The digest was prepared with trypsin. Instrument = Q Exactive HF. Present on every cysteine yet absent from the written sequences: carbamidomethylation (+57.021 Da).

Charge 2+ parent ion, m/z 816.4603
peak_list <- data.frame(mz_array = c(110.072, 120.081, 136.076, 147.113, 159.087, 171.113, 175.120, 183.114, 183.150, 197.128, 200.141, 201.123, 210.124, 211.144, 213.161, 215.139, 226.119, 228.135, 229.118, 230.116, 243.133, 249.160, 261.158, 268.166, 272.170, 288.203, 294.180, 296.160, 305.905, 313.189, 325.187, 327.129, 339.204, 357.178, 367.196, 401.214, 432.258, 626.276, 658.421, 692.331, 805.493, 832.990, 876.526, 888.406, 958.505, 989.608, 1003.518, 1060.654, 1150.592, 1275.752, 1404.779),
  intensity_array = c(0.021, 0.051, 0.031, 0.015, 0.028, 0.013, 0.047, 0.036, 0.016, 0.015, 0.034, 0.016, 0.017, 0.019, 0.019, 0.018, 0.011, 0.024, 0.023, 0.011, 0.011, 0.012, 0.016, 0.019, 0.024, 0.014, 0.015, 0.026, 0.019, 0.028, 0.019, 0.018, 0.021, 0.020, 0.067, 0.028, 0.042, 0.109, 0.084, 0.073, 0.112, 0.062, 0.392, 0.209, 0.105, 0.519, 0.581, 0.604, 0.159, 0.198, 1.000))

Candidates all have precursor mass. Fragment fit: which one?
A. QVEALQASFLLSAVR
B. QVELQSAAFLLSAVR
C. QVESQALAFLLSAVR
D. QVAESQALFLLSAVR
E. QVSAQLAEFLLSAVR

C, QVESQALAFLLSAVR. Compare the matched b and y ions: 8 for A, 9 for B, 11 for C, 7 for D and 6 for E.

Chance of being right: 99%
Peak labels: 1404.779 -> y13, 1060.654 -> y10, 989.608 -> y9, 876.526 -> y8, 1275.752 -> y12, 805.493 -> y7, 626.276 -> b6-NH3, 658.421 -> y6, 120.081 -> imm. F, 175.120 -> y1, 432.258 -> y4, 183.114 -> int(LS-H2O), 200.141 -> a2, 313.189 -> int(QAL), 228.135 -> b2, 229.118 -> int(VE), 357.178 -> b3, 210.124 -> b2-H2O, 261.158 -> int(FL), 201.123 -> int(LS), 171.113 -> int(AV)